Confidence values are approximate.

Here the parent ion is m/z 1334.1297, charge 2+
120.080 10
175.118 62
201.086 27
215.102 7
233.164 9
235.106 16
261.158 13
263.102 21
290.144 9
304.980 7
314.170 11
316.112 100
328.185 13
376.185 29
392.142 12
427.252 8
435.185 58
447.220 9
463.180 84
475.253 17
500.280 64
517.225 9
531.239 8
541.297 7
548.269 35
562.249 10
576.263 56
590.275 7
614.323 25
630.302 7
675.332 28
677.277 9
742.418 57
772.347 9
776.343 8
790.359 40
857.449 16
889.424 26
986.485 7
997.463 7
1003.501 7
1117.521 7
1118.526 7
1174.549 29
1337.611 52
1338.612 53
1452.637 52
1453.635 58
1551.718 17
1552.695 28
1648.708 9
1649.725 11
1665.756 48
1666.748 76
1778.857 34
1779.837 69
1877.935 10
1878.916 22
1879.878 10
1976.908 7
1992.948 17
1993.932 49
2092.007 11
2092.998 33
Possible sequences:
1. AEDFIVDVINVDYGMEDKNPIDR - 99%
Intensity explained: 78%
Bonds covered: 20 of 22
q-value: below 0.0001
Organism: Mus musculus
Measured neutral mass: 2666.245 Da
Peak labels: y1 175.118 | y2 290.144 | y4 500.280 | y5 614.323 | y6 742.418 | y7 857.449 | y8 986.485 | y9 1117.521 | y10 1174.549 | y11 1337.611 | y12 1452.637 | y13 1551.718 | y14 1665.756 | y18 2092.007 | b2 201.086 | b3 316.112 | b4 463.180 | b5 576.263 | b6 675.332 | b7 790.359 | b8 889.424 | y14-NH3 1648.708 | b7-H2O 772.347 | a4 435.185 | a5 548.269 | internal VD 215.102 | internal FI-CO 233.164 | internal DF-CO 235.106 | internal FI 261.158 | internal DF 263.102 | internal VDV 314.170 | internal IVD 328.185 | internal DFI 376.185 | internal EDF 392.142 | internal IVDV 427.252 | internal DFIV 475.253 | Imm-F 120.080 | y9 isotope 1118.526 | y11 isotope 1338.612 | y12 isotope 1453.635 | y14-NH3 isotope 1649.725 | y14 isotope 1666.748

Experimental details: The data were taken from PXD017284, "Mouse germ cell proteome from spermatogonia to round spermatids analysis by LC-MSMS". Species sampled: Mus musculus. Sample details: material: male germ cells; fraction: fraction 1. Digestion: trypsin. The measurements used Q Exactive HF as the mass spectrometer and HCD for fragmentation.